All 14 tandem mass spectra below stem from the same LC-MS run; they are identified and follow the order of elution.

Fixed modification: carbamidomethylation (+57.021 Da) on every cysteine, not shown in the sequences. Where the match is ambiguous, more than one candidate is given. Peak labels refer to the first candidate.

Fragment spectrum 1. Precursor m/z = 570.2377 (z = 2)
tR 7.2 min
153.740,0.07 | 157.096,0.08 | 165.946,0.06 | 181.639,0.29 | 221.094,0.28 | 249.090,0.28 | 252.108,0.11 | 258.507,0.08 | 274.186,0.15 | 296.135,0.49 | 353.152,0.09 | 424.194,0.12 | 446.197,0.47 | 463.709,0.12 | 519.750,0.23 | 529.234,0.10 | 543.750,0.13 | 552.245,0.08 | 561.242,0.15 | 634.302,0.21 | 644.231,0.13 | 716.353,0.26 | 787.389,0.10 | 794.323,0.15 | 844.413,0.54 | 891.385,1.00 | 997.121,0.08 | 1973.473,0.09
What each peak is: y6 634.302 | y7 794.323 | y8 891.385 | y8++ 446.197 | b2 249.090 | a2 221.094 | PCGAEE internal 644.231
Best hit: M[Oxidation]TPCGAEETK
Confidence: 0.90
Next best: none in contention
Error: -2.3 ppm
Matched intensity: 42%
Backbone bonds with an ion: 3 of 9
Organism: Saccharomyces cerevisiae

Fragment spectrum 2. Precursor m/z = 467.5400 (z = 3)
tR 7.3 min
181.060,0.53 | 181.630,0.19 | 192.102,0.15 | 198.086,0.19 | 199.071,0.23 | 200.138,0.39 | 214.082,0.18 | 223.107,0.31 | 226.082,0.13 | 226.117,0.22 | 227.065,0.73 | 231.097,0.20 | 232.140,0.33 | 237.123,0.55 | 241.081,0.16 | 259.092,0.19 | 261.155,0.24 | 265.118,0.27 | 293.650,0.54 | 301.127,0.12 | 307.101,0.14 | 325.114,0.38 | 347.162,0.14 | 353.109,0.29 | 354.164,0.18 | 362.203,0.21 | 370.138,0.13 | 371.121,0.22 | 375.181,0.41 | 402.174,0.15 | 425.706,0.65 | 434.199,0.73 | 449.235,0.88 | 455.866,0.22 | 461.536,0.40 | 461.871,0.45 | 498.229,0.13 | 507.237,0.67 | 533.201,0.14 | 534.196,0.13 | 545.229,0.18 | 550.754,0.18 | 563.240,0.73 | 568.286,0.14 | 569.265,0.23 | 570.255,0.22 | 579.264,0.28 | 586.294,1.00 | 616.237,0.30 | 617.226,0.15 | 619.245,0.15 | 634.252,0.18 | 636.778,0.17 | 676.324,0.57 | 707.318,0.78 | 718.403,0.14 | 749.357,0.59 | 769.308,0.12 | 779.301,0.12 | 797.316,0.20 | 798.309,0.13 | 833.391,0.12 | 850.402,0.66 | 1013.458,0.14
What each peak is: y2 261.155 | y3 362.203 | y4 449.235 | y5 586.294 | y5++ 293.650 | y6 749.357 | y6++ 375.181 | y7 850.402 | y7++ 425.706 | y8 1013.458 | y8++ 507.237 | y9++ 550.754 | y10++ 579.264 | y11++ 636.778 | y5-H2O 568.286 | y5-NH3 569.265 | y8-H2O++ 498.229 | y10-H2O++ 570.255 | b2-H2O 226.082 | b2-NH3 227.065 | b4-H2O 370.138 | b4-NH3 371.121 | b5-H2O 533.201 | b6-H2O 634.252 | b7-H2O 797.316 | b11-NH3++ 619.245 | precursor-H2O+++ 461.536 | YT-CO internal 237.123 | YT internal 265.118 | YH internal 301.127 | TYH internal 402.174 | precursor-H2O+++ isotope 461.871
Best hit: QDGSYTYHSTNK
Confidence: 0.99
Next best: none in contention
Error: -1.6 ppm
Matched intensity: 56%
Backbone bonds with an ion: 10 of 11
Organism: Saccharomyces cerevisiae

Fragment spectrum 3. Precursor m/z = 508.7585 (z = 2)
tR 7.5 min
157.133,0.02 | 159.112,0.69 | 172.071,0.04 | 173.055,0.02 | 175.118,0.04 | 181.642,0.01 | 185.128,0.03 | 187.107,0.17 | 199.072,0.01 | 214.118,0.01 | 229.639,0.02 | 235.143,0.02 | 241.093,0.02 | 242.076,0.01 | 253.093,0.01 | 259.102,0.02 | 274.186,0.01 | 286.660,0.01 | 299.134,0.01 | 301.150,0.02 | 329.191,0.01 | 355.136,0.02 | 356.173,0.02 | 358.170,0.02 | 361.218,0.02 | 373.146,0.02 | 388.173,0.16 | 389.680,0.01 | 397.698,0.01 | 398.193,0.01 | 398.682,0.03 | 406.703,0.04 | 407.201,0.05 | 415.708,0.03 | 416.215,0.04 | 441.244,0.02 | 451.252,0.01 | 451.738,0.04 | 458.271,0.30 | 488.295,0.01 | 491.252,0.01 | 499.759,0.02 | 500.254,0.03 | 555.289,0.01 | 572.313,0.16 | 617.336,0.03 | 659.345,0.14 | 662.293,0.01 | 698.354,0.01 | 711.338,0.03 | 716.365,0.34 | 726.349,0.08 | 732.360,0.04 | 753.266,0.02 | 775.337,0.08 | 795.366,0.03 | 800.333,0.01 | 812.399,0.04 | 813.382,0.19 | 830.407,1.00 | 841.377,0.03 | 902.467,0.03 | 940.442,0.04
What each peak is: y1 175.118 | y2 274.186 | y3 361.218 | y4 458.271 | y5 572.313 | y5++ 286.660 | y6 659.345 | y7 716.365 | y8 830.407 | y8++ 415.708 | b2 187.107 | b3 301.150 | b4 358.170 | y4-NH3 441.244 | y5-NH3 555.289 | y7-H2O 698.354 | y8-H2O 812.399 | y8-NH3 813.382 | y8-H2O++ 406.703 | a2 159.112 | NG internal 172.071 | VN internal 214.118 | NGS-H2O internal 241.093 | NGS internal 259.102 | SNP internal 299.134 | NGSN internal 373.146
Best hit: SVNGSNPSVR
Confidence: 0.99
Next best: none in contention
Error: -2.2 ppm
Matched intensity: 76%
Backbone bonds with an ion: 8 of 9
Organism: Saccharomyces cerevisiae

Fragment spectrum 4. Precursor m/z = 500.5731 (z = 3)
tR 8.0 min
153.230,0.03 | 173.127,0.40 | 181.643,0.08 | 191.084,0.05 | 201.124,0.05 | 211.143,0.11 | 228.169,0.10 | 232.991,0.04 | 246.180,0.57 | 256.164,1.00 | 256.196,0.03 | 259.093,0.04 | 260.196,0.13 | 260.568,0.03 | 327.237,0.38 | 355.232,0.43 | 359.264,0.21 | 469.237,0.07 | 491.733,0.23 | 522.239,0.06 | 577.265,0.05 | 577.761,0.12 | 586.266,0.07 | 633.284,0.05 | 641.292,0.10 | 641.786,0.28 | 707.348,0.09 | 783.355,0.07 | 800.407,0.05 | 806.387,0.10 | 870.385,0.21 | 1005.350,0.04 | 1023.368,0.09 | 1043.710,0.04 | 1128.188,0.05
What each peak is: y2 260.196 | y9++ 522.239 | y10++ 586.266 | b2 201.124 | y10-H2O++ 577.265 | y10-NH3++ 577.761 | y11-NH3++ 641.786 | b6-H2O 641.292 | a2 173.127
Best hit: SLQQSDHNSQDLK
Confidence: 0.90
Next best: none in contention
Error: -2.5 ppm
Matched intensity: 23%
Backbone bonds with an ion: 4 of 12
Organism: Saccharomyces cerevisiae

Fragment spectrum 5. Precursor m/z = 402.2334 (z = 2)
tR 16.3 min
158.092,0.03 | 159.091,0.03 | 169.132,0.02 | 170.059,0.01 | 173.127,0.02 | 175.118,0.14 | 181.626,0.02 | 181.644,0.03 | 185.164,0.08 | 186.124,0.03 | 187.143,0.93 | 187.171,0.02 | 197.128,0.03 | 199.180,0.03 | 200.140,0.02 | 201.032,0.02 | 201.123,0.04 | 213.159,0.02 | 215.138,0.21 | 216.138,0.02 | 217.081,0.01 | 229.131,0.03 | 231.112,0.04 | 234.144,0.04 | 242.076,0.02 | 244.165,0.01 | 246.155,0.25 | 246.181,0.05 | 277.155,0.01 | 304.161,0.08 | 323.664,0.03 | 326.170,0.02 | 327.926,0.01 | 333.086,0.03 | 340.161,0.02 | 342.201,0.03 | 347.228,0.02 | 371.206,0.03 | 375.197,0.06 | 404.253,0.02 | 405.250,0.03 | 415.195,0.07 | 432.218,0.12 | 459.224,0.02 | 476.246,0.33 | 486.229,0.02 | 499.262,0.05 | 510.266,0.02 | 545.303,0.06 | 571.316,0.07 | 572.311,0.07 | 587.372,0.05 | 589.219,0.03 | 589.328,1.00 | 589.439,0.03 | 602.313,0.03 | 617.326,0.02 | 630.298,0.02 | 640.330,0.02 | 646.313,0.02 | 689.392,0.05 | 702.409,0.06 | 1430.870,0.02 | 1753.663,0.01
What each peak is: y1 175.118 | y2 246.155 | y3 375.197 | y4 476.246 | y5 589.328 | y6 702.409 | b2 215.138 | y1-NH3 158.092 | y2-NH3 229.131 | y5-H2O 571.316 | b2-H2O 197.128 | a2 187.143
Best hit: TLLTEAR
Confidence: 0.99
Next best: none in contention
Error: -3.3 ppm
Matched intensity: 66%
Backbone bonds with an ion: 6 of 6
Organism: Saccharomyces cerevisiae

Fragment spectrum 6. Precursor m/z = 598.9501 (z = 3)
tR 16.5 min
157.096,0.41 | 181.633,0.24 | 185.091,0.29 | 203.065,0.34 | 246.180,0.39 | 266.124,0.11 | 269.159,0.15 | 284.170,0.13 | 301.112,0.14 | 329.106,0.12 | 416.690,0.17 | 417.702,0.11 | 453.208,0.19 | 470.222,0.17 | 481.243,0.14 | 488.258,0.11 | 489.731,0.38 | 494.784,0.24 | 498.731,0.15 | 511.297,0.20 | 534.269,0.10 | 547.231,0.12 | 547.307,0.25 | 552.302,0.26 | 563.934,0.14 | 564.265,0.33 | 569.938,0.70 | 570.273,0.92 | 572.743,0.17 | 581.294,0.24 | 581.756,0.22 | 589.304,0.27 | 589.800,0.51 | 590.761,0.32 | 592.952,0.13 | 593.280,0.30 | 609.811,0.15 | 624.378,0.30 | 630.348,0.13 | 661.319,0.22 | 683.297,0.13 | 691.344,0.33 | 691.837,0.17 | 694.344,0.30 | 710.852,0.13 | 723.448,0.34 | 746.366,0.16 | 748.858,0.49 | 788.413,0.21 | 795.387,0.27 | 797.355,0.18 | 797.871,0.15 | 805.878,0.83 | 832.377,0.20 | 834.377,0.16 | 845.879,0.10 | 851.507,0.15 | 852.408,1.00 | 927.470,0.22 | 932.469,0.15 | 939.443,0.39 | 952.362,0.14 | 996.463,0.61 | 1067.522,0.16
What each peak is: y2 246.180 | y4 511.297 | y5 624.378 | y6 723.448 | y7 851.507 | y8++ 494.784 | y9++ 552.302 | y10++ 609.811 | y11++ 691.344 | y12++ 748.858 | y13++ 805.878 | y14+++ 569.938 | b2 185.091 | a2 157.096 | y14+++ isotope 570.273
Best hit: SPNDYDDHQVLHQVK
Confidence: 0.99
Next best: none in contention
Error: -2.7 ppm
Matched intensity: 35%
Backbone bonds with an ion: 12 of 14
Organism: Saccharomyces cerevisiae

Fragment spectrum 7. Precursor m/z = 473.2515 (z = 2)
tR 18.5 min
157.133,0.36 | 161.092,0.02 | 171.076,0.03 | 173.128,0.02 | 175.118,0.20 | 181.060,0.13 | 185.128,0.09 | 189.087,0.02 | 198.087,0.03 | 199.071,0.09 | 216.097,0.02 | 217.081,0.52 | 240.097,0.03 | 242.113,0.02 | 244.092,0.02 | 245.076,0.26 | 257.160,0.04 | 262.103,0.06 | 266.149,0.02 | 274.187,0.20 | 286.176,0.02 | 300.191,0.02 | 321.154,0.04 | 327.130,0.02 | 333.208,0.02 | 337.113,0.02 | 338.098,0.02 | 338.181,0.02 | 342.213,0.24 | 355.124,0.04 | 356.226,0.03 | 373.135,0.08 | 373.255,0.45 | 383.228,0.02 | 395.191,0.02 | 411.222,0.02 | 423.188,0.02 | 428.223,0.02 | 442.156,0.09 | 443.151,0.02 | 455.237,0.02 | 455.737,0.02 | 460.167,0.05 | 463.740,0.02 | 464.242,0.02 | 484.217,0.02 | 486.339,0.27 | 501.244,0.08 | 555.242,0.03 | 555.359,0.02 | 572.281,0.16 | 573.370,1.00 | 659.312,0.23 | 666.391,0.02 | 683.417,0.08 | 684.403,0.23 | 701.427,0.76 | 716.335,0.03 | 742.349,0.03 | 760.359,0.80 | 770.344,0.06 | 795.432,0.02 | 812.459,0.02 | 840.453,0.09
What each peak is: y1 175.118 | y2 274.187 | y3 373.255 | y4 486.339 | y5 573.370 | y6 701.427 | b2 245.076 | b3 373.135 | b4 460.167 | y2-NH3 257.160 | y3-NH3 356.226 | y5-H2O 555.359 | y6-H2O 683.417 | y6-NH3 684.403 | y6-H2O++ 342.213 | y7-H2O 812.459 | b3-H2O 355.124 | b4-H2O 442.156 | b5-H2O 555.242 | a2 217.081 | precursor-H2O++ 464.242 | QS-H2O internal 198.087 | QS internal 216.097 | SIV internal 300.191
Best hit: DEQSIVVR
Confidence: 0.99
Next best: none in contention
Error: -4.5 ppm
Matched intensity: 63%
Backbone bonds with an ion: 6 of 7
Organism: Saccharomyces cerevisiae

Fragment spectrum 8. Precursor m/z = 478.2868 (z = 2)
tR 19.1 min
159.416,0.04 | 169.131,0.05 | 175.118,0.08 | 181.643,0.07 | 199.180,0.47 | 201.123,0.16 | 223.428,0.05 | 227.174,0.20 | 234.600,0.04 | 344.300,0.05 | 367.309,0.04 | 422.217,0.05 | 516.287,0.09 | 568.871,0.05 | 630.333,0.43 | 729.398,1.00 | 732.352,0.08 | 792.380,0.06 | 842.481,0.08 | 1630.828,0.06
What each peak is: y1 175.118 | y5 516.287 | y6 630.333 | y7 729.398 | y8 842.481 | b2 227.174 | a2 199.180
Best hit: LIVNNAGVR
Confidence: 0.99
Next best: none in contention
Error: -2.1 ppm
Matched intensity: 75%
Backbone bonds with an ion: 5 of 8
Organism: Saccharomyces cerevisiae

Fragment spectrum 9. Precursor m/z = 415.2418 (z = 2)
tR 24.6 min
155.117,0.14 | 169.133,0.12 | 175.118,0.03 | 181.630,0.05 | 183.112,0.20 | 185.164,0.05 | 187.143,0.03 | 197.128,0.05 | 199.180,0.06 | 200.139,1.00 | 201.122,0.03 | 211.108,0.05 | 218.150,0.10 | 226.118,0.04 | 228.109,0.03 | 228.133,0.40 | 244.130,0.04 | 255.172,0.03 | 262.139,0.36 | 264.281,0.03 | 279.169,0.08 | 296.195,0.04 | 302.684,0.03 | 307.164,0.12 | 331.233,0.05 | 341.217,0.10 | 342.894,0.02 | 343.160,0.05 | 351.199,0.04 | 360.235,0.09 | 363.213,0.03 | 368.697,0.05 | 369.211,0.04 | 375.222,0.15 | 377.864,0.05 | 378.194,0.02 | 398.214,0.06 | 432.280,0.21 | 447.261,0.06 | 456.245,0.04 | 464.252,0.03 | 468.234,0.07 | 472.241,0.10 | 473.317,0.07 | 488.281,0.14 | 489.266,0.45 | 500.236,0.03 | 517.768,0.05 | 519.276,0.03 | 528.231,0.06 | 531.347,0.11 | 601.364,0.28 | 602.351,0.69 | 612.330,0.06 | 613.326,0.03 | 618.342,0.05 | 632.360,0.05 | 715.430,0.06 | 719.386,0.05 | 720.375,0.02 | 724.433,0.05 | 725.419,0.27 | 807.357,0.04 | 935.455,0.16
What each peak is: y2 262.139 | y3 375.222 | y4 489.266 | y5 602.351 | y6 715.430 | b2 228.133 | b3 341.217 | y2-H2O 244.130 | y4-NH3 472.241 | b2-NH3 211.108 | a2 200.139 | NID internal 343.160 | INID internal 456.245
Best hit: NLINIDK
Confidence: 0.99
Next best: none in contention
Error: -1.8 ppm
Matched intensity: 49%
Backbone bonds with an ion: 5 of 6

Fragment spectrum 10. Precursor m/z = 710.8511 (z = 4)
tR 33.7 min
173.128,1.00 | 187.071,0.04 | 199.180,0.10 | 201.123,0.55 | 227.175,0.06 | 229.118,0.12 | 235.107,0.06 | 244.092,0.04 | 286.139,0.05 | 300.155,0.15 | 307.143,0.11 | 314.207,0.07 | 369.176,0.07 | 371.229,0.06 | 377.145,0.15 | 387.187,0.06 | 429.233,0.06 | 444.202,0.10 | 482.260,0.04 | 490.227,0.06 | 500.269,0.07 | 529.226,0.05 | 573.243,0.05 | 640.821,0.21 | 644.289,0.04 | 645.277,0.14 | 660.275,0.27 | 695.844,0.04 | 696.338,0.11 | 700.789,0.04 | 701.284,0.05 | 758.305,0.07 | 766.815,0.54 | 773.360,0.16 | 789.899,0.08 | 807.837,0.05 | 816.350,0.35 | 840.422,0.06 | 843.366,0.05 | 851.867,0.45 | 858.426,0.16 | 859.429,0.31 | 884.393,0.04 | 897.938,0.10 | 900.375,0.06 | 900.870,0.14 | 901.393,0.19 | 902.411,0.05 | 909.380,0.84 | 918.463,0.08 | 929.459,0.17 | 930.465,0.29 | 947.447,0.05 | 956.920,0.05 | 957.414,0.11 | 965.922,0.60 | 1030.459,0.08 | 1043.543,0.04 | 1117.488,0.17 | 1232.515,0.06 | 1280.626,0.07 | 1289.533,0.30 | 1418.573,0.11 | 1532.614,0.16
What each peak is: y8 918.463 | y11 1280.626 | y11++ 640.821 | y14++ 789.899 | y15++ 840.422 | y16++ 897.938 | b2 227.175 | b9 947.447 | y12-H2O++ 695.844 | y12-NH3++ 696.338 | a2 199.180
Best hit: LLGVDM[Oxidation]QSSVDTGLQPQHPHYVSTSK
Confidence: 0.90
Next best: none in contention
Error: -2.0 ppm
Matched intensity: 10%
Backbone bonds with an ion: 7 of 25
Organism: Saccharomyces cerevisiae
Another precursor seems to contribute: SLIDAVNEGDSEQLSEHCK (3+), giving b2 201.123 | y2 307.143 | b3 314.207 | b4 429.233 | y3 444.202 | b5 500.269 | y4 573.243 | y5 660.275 | y6 773.360 | y8 1030.459 | y9 1117.488 | y10 1232.515 | y11 1289.533 | y12 1418.573 | y13 1532.614

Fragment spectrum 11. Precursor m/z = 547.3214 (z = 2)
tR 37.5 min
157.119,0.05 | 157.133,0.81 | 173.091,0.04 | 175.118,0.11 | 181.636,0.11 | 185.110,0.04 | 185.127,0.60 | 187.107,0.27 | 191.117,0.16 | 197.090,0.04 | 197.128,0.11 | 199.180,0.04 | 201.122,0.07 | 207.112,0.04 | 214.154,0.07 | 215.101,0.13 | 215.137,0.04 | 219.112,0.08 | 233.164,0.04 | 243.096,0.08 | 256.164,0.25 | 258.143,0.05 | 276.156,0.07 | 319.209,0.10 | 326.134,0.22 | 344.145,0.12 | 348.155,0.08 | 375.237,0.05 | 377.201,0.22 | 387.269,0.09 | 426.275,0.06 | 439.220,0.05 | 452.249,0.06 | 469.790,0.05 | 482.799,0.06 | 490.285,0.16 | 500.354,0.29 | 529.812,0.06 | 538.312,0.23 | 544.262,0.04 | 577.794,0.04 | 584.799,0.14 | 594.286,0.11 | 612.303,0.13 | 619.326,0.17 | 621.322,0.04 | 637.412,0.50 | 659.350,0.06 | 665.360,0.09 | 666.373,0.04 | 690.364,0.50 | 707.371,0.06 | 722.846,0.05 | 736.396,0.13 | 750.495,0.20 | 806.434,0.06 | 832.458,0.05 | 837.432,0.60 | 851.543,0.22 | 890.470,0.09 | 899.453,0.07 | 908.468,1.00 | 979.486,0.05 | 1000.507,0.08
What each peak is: y1 175.118 | y3 387.269 | y4 500.354 | b5 594.286 | b6 707.371 | b7 806.434 | precursor-H2O++ 538.312
Best hit: LHEVDLVLR
Confidence: 0.90
Next best: none in contention
Error: -0.8 ppm
Matched intensity: 10%
Backbone bonds with an ion: 4 of 8
Organism: Saccharomyces cerevisiae

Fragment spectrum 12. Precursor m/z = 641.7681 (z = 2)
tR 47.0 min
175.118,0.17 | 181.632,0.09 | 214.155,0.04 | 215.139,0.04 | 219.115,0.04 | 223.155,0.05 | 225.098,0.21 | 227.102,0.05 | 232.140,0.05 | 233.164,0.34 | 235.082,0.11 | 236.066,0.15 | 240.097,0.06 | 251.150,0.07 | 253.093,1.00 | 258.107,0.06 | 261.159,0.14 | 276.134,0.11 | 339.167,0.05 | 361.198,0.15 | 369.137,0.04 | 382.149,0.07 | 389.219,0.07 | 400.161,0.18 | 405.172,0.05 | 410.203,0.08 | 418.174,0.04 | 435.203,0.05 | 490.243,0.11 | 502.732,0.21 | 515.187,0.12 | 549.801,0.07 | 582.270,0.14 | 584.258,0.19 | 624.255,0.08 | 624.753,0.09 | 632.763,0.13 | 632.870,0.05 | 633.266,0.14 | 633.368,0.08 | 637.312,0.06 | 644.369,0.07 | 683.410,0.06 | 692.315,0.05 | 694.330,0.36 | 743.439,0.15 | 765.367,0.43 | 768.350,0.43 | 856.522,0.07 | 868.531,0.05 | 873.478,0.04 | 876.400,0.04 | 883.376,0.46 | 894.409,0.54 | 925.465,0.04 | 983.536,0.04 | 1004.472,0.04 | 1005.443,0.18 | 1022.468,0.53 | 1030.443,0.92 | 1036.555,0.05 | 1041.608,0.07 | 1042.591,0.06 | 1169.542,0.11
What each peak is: y1 175.118 | y3 435.203 | y4 582.270 | y5 768.350 | y6 883.376 | y7 1030.443 | y8++ 584.258 | b2 253.093 | b3 400.161 | b4 515.187 | y3-NH3 418.174 | b2-H2O 235.082 | b3-H2O 382.149 | a2 225.098 | precursor-H2O++ 632.763 | precursor-H2O++ isotope 633.266
Best hit: DHFDWFMER
Confidence: 0.99
Next best: none in contention
Error: -1.6 ppm
Matched intensity: 44%
Backbone bonds with an ion: 7 of 8
Organism: Saccharomyces cerevisiae
Another precursor seems to contribute: IFQEAGFEWR (2+), giving b2 261.159 | y2 361.198 | b3 389.219 | y3 490.243 | y4 637.312 | y5 694.330 | y6 765.367 | y7 894.409 | y8 1022.468 | y9 1169.542

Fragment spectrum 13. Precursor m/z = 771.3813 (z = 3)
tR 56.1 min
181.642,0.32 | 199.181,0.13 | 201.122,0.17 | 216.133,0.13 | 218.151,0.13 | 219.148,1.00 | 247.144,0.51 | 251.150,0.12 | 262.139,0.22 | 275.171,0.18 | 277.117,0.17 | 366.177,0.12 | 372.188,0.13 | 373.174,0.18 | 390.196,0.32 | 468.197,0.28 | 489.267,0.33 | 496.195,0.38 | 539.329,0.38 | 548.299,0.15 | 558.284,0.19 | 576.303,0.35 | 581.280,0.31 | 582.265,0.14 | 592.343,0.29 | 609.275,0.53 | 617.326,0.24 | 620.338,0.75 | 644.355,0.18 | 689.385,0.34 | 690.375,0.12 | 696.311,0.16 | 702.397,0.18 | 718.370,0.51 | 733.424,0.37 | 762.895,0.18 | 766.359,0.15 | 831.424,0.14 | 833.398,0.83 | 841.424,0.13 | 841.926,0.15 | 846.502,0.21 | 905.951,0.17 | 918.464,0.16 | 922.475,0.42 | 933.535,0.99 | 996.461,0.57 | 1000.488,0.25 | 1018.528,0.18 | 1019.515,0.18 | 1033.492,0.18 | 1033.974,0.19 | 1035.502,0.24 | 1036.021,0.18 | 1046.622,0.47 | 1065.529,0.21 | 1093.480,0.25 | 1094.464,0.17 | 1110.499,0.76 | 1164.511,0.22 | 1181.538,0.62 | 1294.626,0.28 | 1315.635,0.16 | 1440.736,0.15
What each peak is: y2 262.139 | y3 390.196 | y4 489.267 | y5 617.326 | y6 718.370 | y7 833.398 | y8 996.461 | y9 1110.499 | y10 1181.538 | y11 1294.626 | y18++ 1033.492 | b2 247.144 | b5 576.303 | b6 689.385 | b9 1018.528 | y3-H2O 372.188 | y3-NH3 373.174 | y9-NH3 1093.480 | y10-NH3 1164.511 | y10-H2O++ 582.265 | b5-H2O 558.284 | a2 219.148 | SL internal 201.122 | FE internal 277.117
Best hit: VFESLINSQLANYDTQVQDK
Confidence: 0.99
Next best: none in contention
Error: -4.8 ppm
Matched intensity: 46%
Backbone bonds with an ion: 13 of 19
Organism: Saccharomyces cerevisiae

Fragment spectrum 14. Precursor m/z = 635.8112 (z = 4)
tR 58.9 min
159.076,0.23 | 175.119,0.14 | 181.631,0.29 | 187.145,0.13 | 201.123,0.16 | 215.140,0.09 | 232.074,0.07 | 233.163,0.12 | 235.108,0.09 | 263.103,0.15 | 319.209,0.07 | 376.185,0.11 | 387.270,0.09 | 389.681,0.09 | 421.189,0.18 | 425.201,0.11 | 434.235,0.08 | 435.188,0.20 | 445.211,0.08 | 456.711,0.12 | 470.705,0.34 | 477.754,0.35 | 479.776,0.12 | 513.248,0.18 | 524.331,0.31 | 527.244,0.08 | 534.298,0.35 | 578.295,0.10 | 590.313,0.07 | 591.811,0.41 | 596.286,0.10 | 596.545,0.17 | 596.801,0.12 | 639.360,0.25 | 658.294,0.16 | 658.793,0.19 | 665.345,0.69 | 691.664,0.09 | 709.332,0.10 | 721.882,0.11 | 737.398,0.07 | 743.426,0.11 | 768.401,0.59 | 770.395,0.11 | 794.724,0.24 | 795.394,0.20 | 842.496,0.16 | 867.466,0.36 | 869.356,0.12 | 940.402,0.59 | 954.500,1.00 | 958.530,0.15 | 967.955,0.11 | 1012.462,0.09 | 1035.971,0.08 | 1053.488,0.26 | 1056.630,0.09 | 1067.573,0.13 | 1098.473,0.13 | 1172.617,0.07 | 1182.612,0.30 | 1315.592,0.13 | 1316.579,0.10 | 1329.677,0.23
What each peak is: y1 175.119 | y3 387.270 | y4 524.331 | y5 639.360 | y6 768.401 | y7 867.466 | y7++ 434.235 | y8 954.500 | y8++ 477.754 | y9 1067.573 | y9++ 534.298 | y10 1182.612 | y10++ 591.811 | y11 1329.677 | y11++ 665.345 | y12++ 721.882 | y20+++ 794.724 | b2 159.076 | b10 1098.473 | y6-NH3++ 376.185 | b8-H2O++ 425.201 | TI-CO internal 187.145 | IS internal 201.123 | TI internal 215.140 | CA internal 232.074 | FD-CO internal 235.108 | FD internal 263.103 | PTIHE internal 578.295 | PTIHEM internal 709.332
Best hit: SAPTIHEMCAIFDISVEDHLVR
Confidence: 0.99
Next best: none in contention
Error: -1.7 ppm
Matched intensity: 58%
Backbone bonds with an ion: 12 of 21
Organism: Saccharomyces cerevisiae

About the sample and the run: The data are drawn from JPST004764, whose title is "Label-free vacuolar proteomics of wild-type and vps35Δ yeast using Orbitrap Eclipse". Sample organism: Saccharomyces cerevisiae. The study asks which proteins, especially retromer cargoes, accumulate in the vacuole when the retromer subunit Vps35 is missing. Vacuoles were isolated from wild-type and vps35 deletion budding yeast grown to stationary phase and compared by label-free proteomics. The sample: strain: BY4741; material: isolated vacuoles; genotype: vps35 deletion; time: stationary phase. Protein digestion was performed with trypsin. The measurements used Orbitrap Eclipse as the mass spectrometer and HCD for fragmentation.